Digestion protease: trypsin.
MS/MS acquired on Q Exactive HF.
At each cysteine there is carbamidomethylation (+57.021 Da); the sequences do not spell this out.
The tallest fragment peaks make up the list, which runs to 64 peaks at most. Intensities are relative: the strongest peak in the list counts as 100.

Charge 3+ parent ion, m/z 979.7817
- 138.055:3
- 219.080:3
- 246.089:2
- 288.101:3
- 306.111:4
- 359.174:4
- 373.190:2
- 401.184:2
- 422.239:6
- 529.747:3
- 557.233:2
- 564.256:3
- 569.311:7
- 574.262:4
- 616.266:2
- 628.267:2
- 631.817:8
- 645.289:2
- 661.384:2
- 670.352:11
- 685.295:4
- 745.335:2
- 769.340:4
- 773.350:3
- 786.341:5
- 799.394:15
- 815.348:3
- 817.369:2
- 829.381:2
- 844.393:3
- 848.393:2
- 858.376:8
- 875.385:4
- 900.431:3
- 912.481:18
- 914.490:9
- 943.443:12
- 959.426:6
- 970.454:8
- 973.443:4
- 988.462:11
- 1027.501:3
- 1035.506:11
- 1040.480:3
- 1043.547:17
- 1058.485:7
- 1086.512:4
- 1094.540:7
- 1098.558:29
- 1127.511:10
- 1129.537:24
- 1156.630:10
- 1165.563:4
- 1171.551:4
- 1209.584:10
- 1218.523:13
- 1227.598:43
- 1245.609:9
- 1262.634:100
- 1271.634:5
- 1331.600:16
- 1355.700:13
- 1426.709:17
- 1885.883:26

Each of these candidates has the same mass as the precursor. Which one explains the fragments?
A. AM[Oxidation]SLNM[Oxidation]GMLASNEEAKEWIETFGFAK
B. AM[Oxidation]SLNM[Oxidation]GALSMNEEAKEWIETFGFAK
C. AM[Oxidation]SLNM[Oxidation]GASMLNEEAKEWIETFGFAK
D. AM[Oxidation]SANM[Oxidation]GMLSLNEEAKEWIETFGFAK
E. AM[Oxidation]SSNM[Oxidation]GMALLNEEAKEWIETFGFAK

AM[Oxidation]SLNM[Oxidation]GMLASNEEAKEWIETFGFAK, candidate A. Matched b and y fragment ions: 15 for A, 12 for B, 12 for C, 11 for D and 11 for E.

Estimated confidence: 95%
Assignments: b2 219.08; b3-H2O 288.10; b3 306.11; internal GMLA 373.19; b4-H2O 401.18; y4 422.24; y5 569.31; y6 670.35; y7 799.39; y8 912.48; y16 2+ 943.44; y17-NH3 2+ 970.45; y18 2+ 1035.51; y9 1098.56; y20 2+ 1129.54; y10-H2O 1209.58; y10 1227.60; y11 1355.70; y12 1426.71; y16 1885.88